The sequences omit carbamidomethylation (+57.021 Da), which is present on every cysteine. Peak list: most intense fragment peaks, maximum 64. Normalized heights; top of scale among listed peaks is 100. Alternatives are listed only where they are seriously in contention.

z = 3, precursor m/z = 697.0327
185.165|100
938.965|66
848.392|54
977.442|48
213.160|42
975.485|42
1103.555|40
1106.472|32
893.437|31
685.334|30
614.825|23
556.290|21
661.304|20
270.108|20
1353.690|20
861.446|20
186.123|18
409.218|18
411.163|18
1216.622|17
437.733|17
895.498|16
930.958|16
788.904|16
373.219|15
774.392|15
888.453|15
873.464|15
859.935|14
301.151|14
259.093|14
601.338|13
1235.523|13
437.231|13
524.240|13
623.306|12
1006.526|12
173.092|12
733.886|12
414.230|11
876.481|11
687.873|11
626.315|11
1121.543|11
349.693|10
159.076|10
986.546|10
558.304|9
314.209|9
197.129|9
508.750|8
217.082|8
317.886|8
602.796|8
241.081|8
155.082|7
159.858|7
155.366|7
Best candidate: VITGHDIHIQNYPVETPR, probability 99%
Modifications: none | Molecular formula: C93H145N27O28 | Bonds covered: 12 of 17 | Order taken from the database: V1-I2, H5-D6, V14-E15, T16-R18
Fragment ions: a2+ 185.165, int. PV 197.129, b2+ 213.160, b3+ 314.209, y6++ 349.693, y3+ 373.219, int. TGHD 411.163, b8++ 437.231, y5+ 601.338, b11++ 614.825, b6+ 623.306, y16+++ 626.315, y12++ 733.886, y14++ 859.935, y7+ 861.446, b8+ 873.464, y15++ 888.453, y16++ 938.965, y8+ 975.485, b9+ 986.546, y9+ 1103.555, y10+ 1216.622, y11+ 1353.690
Looks chimeric with: ASEEEYEFAYR (2+), giving b2+ 159.076, y3+ 409.218, y4+ 556.290, y5+ 685.334, y6+ 848.392, y7+ 977.442, y8+ 1106.472, y9+ 1235.523

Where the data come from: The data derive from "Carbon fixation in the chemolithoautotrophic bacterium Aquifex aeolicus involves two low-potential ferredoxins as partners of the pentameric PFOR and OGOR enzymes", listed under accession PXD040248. Source species: Aquifex aeolicus. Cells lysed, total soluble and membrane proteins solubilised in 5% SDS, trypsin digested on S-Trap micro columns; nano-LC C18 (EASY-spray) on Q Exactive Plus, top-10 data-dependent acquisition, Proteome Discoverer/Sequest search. The sample: strain: VF5; material: cells; medium: SME mineral medium with H2/CO2 and thiosulfate; time: late exponential phase; extract: soluble fraction. Protease used: trypsin. The data were collected using HCD fragmentation.